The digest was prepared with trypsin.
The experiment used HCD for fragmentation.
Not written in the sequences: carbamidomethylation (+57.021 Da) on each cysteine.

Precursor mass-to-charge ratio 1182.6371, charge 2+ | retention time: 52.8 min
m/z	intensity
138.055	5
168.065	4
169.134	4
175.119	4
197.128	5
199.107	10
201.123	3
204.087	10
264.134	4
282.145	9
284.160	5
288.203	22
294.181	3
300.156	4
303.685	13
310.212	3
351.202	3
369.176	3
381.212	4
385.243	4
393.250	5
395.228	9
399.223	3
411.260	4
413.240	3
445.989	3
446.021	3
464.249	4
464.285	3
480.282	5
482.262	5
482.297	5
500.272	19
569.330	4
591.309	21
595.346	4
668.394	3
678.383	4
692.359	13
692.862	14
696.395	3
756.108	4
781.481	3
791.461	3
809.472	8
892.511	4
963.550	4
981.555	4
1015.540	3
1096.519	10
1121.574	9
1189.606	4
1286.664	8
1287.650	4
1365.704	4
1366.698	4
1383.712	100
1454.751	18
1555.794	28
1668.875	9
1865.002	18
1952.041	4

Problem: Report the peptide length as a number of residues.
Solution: It contains 23 residues.

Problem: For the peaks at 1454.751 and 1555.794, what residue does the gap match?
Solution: gap=101.043; residue=threonine (T); residue mass=101.048

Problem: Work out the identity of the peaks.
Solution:
- y1+ +R, 175.119
- y2+ +I, 288.203
- y5+ +TSD, 591.309
- y9+, 1015.540
- y11+ +SS, 1189.606
- y12+ +P, 1286.664
- y13+ +P, 1383.712
- y13++, 692.359
- y14+ +A, 1454.751
- y15+ +T, 1555.794
- y16+ +I, 1668.875
- y18+ +PV, 1865.002
- y19+ +S, 1952.041
- b2+ +TP, 199.107
- b3+ +T, 300.156
- b4+ +I, 413.240
- b5+ +S, 500.272
- b7+ +PV, 696.395
- b8+ +I, 809.472
- b10+ +TA, 981.555
- y13-H2O+, 1365.704
- y13-NH3+, 1366.698
- b3-H2O+, 282.145
- b4-H2O+, 395.228
- b5-H2O+, 482.262
- b7-H2O+, 678.383
- b8-H2O+, 791.461
- b9-H2O+, 892.511
- b10-H2O+, 963.550
- a4+, 385.243
- a7+, 668.394
- a8+, 781.481
- internal PV-CO, 169.134
- internal PV, 197.128
- internal IS, 201.123
- internal SPV, 284.160
- internal PVI, 310.212
- internal PPSS, 369.176
- internal PTIS, 399.223
- internal PVIT, 411.260
- internal PVITA, 482.297
- internal PTISPV, 595.346
- y13++ isotope, 692.862

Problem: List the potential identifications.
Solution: TPTISPVITAPPSSPVLDTSDIR [0.99]

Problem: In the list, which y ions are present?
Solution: y1, y2, y5, y9, y11, y12, y13, y14, y15, y16, y18 and y19.

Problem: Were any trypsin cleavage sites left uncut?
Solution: None were missed.

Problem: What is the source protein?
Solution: Protein bicaudal D homolog 1 (BICD1, Q96G01, Homo sapiens), residues 597 to 619.